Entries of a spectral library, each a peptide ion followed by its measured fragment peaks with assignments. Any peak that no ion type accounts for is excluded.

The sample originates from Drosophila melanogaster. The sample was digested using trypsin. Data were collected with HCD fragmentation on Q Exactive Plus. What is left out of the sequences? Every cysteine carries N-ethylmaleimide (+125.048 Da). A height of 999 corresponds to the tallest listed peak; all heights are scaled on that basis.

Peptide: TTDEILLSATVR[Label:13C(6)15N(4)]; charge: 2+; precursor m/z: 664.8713
102.056	141	E immonium
175.108	282	a2
185.092	149	b2-18
185.128	324	y1
203.103	293	b2
300.119	157	b3-18
318.130	165	b3
346.125	94	internal TDE
358.161	129	internal DEI
385.242	80	y3
419.177	62	a4
429.162	101	b4-18
447.173	405	b4
456.281	235	y4
459.211	56	internal TDEI
532.261	91	a5
542.247	112	b5-18
543.313	567	y5
560.258	182	b5
655.332	74	b6-18
656.398	666	y6
673.341	73	b6
769.482	999	y7
882.566	272	y8
1011.610	134	y9
1126.635	376	y10
Match confidence: 99%

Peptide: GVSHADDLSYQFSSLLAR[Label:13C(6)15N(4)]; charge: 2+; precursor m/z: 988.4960
136.076	337	Y immonium
173.129	126	internal LS-28
185.128	558	y1
197.103	132	internal SH-28
201.123	97	internal LS
209.103	99	internal HA
225.098	118	internal SH
226.119	185	b3-18
227.175	95	internal LL
256.165	296	y2
353.193	336	a4
363.178	173	b4-18
369.249	271	y3
381.188	563	b4
424.231	249	a5
452.225	661	b5
567.252	233	b6
569.366	167	y5
656.398	316	y6
682.278	503	b7
767.372	124	a8
795.364	653	b8
803.465	416	y7
864.389	100	b9-18
866.931	976	y15(2+)
882.396	238	b9
901.444	208	y16-18(2+)
910.448	999	y16(2+)
931.526	535	y8
979.483	627	parent-18(2+)
1027.446	112	b10-18
1045.458	235	b10
1094.586	522	y9
1173.520	215	b11
1181.622	920	y10
1294.709	605	y11
1320.596	133	b12
1389.611	99	b13-18
1409.729	473	y12
1524.758	969	y13
1595.797	860	y14
Match confidence: 99%

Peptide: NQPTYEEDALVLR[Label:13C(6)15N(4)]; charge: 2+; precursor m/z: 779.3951
136.076	143	Y immonium
171.113	76	internal PT-28
181.097	30	internal PT-18
185.128	120	y1
199.108	85	internal PT
215.114	45	a2
225.098	30	b2-18
226.083	332	b2-17
243.109	429	b2
298.212	79	y2
340.164	37	b3
397.280	47	y3
510.364	25	y4
581.402	98	y5
620.256	27	internal PTYEE
649.340	41	y11-18(2+)
658.343	597	y11(2+)
696.430	63	y6
713.372	38	y12-18(2+)
825.471	131	y7
954.514	179	y8
1117.577	192	y9
1218.626	107	y10
1297.668	51	y11-18
1315.679	999	y11
Match confidence: 99%